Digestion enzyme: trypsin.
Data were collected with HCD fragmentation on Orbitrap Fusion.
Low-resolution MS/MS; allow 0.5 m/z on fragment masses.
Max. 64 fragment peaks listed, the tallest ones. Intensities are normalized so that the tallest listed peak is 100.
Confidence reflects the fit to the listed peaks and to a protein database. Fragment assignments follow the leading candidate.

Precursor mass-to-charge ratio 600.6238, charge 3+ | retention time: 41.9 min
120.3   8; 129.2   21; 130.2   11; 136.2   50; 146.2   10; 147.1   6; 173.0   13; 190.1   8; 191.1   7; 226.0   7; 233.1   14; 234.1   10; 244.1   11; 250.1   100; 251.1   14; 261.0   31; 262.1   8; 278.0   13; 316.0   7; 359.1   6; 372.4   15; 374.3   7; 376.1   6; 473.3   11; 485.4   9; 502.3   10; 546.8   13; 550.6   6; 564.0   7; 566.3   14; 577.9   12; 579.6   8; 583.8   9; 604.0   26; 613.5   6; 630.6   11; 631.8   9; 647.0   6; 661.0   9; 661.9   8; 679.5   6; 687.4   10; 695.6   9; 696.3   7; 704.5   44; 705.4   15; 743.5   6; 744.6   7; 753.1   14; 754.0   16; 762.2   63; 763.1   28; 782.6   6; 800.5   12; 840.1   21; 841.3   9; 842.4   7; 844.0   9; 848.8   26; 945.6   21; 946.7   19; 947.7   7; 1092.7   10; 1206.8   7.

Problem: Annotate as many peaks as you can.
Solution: 261.0 -> y2 +NK; 374.3 -> y3 +I; 502.3 -> y4 +Q; 743.5 -> y6 +LK; 372.4 -> y6^2; 945.6 -> y8 +SD; 473.3 -> y8^2; 546.8 -> y9^2 +F; 1206.8 -> y10 +N; 604.0 -> y10^2; 661.0 -> y11^2 +N; 704.5 -> y12^2 +S; 762.2 -> y13^2 +D; 278.0 -> b2 +NY; 376.1 -> b3-17; 250.1 -> a2; 136.2 -> imm. Y

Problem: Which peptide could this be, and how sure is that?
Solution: NYDSNNFSDLKQINK (confident)

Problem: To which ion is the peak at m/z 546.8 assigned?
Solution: m/z 546.8 corresponds to y9^2, i.e. the last 9 residues (FSDLKQINK), charge 2+.

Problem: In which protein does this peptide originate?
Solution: Methanol dehydrogenase, alpha subunit (mxaF, A0A1P8QPB7), residues 47 to 61 (other genes whose proteins hold it: 1).